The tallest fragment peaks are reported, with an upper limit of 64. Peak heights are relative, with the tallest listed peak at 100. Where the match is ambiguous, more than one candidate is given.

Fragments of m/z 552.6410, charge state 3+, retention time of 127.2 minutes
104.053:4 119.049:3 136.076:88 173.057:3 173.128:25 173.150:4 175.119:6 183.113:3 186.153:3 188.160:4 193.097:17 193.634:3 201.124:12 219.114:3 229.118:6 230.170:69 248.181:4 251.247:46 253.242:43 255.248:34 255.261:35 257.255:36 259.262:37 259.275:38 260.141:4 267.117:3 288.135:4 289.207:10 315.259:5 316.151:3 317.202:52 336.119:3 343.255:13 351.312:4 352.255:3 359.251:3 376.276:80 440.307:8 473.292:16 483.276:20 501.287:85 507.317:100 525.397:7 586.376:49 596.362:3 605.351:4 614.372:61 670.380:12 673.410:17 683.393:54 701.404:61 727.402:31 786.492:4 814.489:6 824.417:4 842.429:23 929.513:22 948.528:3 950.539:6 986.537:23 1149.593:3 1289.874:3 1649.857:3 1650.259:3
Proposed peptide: [+229.1629]-SPSLSLDGYMK[+229.1629]
Confidence: secure, 99%
Modified residues: a TMT 6/10/11-plex tag on the N-terminus and a TMT 6/10/11-plex tag on K11; Calculated mass: 1654.9006 Da; Precursor error: +0.4 ppm; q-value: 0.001; Precursor neutral mass: 1654.901 Da; Residues the ladder does not order: P2-S3
Fragment assignments: 104.05 = Imm-M, 136.08 = Imm-Y, 173.06 = int. DG, 173.13 = int. SL-CO, 183.11 = int. SL-H2O, 201.12 = int. SL, 229.12 = int. LD, 230.17 = cleaved tag, 289.21 = a1, 316.15 = int. SLD, 317.20 = b1, 336.12 = int. DGY, 359.25 = y1-NH3, 376.28 = y1, 473.29 = a3, 483.28 = b3-H2O, 501.29 = b3, 507.32 = y2, 586.38 = a4, 596.36 = b4-H2O, 614.37 = b4, 670.38 = y3, 673.41 = a5, 683.39 = b5-H2O, 701.40 = b5, 727.40 = y4, 786.49 = a6, 814.49 = b6, 824.42 = y5-H2O, 842.43 = y5, 929.51 = b7, 986.54 = b8, 1149.59 = b9

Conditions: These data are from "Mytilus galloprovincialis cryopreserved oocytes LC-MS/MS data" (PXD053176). Origin (species): Mytilus galloprovincialis. The sample: material: oocytes; multiplexed conditions: seawater control, DMSO 1.5 M, ethylene glycol 1.5 M, each cryoprotectant with flash freezing or monitored slow freezing; fraction: 6. The digesting enzyme was trypsin. Acquisition was done on LTQ Orbitrap Elite.